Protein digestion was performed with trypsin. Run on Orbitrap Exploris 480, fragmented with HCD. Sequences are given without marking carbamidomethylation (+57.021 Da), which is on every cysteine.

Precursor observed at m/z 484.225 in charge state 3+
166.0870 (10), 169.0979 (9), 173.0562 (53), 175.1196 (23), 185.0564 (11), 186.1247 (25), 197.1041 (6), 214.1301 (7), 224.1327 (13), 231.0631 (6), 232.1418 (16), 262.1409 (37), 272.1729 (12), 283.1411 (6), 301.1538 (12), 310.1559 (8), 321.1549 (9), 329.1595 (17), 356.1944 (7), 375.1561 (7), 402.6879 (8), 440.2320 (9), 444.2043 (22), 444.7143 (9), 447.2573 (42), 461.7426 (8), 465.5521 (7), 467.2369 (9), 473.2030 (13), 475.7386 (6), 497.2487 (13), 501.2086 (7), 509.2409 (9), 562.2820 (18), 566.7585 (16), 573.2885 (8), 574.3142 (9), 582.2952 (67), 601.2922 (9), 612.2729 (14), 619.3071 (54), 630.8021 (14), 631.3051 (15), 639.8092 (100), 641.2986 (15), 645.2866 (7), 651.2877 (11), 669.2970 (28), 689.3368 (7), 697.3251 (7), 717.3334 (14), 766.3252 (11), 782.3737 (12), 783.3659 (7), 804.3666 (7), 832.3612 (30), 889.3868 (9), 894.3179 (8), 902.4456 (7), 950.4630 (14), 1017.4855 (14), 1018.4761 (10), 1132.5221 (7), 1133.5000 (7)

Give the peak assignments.
- internal-PA, 169.0979
- b2+, 173.0562
- internal-GK, 186.1247
- internal-GR, 214.1301
- y4++, 224.1327
- internal-DD, 231.0631
- y2+, 262.1409
- y6-H2O++, 301.1538
- y6++, 310.1559
- internal-DGR, 329.1595
- y4+, 447.2573
- y9++, 475.7386
- b5+, 501.2086
- y5+, 562.2820
- y11-H2O++, 573.2885
- y11++, 582.2952
- y6-H2O+, 601.2922
- y6+, 619.3071
- y12-H2O++, 630.8021
- y12-H2O++ isotope, 631.3051
- y12++, 639.8092
- a7+, 641.2986
- b7-H2O+, 651.2877
- b7+, 669.2970
- y13++, 697.3251
- y7+, 782.3737
- a8+, 804.3666
- b8+, 832.3612
- b9+, 889.3868
- y9+, 950.4630

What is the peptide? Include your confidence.
* GDDGRPAYGDGKDK	99%

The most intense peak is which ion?
m/z 639.8092 corresponds to y12++, i.e. the last 12 residues (DGRPAYGDGKDK), charge 2+.

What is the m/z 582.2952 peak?
Peak m/z 582.2952 -> y11++: the last 11 residues (GRPAYGDGKDK), charge 2+.

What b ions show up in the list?
b2, b5, b7, b8 and b9.